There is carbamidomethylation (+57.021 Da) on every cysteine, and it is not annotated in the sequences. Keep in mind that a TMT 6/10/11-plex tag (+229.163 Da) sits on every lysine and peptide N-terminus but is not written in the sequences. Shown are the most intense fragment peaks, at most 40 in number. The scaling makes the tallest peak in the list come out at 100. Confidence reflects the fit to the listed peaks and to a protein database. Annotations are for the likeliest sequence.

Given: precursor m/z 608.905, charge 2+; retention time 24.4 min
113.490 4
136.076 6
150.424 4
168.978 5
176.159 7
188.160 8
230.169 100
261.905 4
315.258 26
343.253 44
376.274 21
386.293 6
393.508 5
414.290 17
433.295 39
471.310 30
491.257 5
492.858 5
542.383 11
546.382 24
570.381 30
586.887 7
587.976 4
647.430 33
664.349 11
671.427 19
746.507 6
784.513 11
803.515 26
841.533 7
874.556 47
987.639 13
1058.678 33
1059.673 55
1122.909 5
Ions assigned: y1 (376.274) | y2 (433.295) | y3 (546.382) | y4 (647.430) | y6 (803.515) | y7 (874.556) | b1 (343.253) | b2 (414.290) | b3 (471.310) | b4 (570.381) | b5 (671.427) | b6 (784.513) | b7 (841.533) | a1 (315.258) | a2 (386.293) | a4 (542.383) | cleaved tag (230.169)
Interpretation: LAGVTLGK
Match confidence: 99%
Chemical formula: C50[13C]8H103N11[15N]2O14
Protein's organism: Gallus gallus
Measured neutral mass: 1215.795 Da

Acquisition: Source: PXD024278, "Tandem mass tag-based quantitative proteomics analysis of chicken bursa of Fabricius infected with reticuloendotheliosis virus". The sample derives from Gallus gallus. The sample: strain: specific-pathogen-free chicken; material: bursa of Fabricius; fraction: 5. Digested with trypsin. Setup: Q Exactive Plus, HCD.